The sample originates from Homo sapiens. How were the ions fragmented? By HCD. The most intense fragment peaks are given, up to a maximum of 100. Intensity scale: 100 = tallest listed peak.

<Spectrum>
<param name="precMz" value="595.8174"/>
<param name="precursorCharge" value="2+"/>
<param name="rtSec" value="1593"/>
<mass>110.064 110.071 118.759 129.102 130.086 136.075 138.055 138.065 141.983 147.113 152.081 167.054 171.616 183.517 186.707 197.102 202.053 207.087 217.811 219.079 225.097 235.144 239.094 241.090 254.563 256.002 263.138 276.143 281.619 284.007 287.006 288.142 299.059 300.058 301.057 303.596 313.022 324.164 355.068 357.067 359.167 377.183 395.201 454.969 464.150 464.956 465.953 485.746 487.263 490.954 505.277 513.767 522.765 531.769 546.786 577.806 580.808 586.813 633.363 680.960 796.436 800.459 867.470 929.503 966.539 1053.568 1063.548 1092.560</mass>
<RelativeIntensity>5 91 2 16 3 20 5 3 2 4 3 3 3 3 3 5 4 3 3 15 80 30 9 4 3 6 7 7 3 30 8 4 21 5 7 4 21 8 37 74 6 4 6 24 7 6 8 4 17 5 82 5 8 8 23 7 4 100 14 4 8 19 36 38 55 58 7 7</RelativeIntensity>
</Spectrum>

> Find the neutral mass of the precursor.
1189.620 Da, i.e. (m/z − 1.00728) × 2.

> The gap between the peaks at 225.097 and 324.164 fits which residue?
Observed 99.067, residue mass 99.068, matched to valine (V).

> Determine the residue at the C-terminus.
K (lysine).

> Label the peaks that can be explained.
y1 +K 147.11
y5 505.28
y6 +K 633.36
y7 +Y 796.44
y8 +A 867.47
y9 +V 966.54
y10 +S 1053.57
b2 +HS 225.10
b3 +V 324.16
b4 +A 395.20
b10++ 522.77
y1-H2O 129.10
y1-NH3 130.09
b2-H2O 207.09
b10-H2O++ 513.77
a2 197.10
p-H2O++ 586.81
Imm-H 110.07
Imm-Y 136.08

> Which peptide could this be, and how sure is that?
HSVAYKPGGFK
Certainty: very high